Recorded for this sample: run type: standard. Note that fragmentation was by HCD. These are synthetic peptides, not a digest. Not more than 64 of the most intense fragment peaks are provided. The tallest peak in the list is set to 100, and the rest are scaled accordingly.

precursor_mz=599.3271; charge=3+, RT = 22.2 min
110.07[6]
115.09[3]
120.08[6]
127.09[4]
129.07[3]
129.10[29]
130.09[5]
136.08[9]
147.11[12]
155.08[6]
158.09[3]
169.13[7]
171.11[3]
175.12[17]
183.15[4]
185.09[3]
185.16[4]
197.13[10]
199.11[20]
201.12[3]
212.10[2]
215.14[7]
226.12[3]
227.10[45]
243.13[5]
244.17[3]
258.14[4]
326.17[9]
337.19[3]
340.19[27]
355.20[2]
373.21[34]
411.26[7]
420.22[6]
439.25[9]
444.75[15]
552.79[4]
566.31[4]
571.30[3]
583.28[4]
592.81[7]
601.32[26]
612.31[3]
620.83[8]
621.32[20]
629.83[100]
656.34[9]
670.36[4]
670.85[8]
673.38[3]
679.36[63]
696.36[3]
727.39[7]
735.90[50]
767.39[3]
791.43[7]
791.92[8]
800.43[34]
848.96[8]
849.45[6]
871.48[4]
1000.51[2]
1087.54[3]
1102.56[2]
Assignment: VPELVGPSESKPRGTSR 99%
Modified residues: none
Formula: C76H130N24O26
Calculated monoisotopic mass: 1794.9588 Da
Error: +0.4 ppm
Share of listed intensity explained: 78%
Bonds covered: 11 of 16
Interpreted peaks:
629.83 y12++
679.36 y13++
735.90 y14++
227.10 internal-PE
800.43 y15++
340.19 internal-PEL
601.32 y11++
199.11 internal-PE-CO
621.32 y12-NH3++
175.12 y1+
444.75 y8++
197.13 b2+
326.17 b3+
439.25 b4+
656.34 y6-NH3+
620.83 y12-H2O++
848.96 y16++
791.92 y15-NH3++
670.85 y13-NH3++
411.26 a4+
791.43 y15-H2O++
169.13 a2+
215.14 internal-EL-CO
727.39 y14-NH3++
592.81 y11-NH3++
420.22 y4+
155.08 internal-GP
243.13 internal-EL
871.48 y8-NH3+
552.79 y10++
127.09 internal-GP-CO
670.36 y13-H2O++
566.31 y16+++
337.19 y6++
673.38 y6+
1087.54 y10-NH3+
158.09 y1-NH3+
185.09 internal-PS
1000.51 y9-NH3+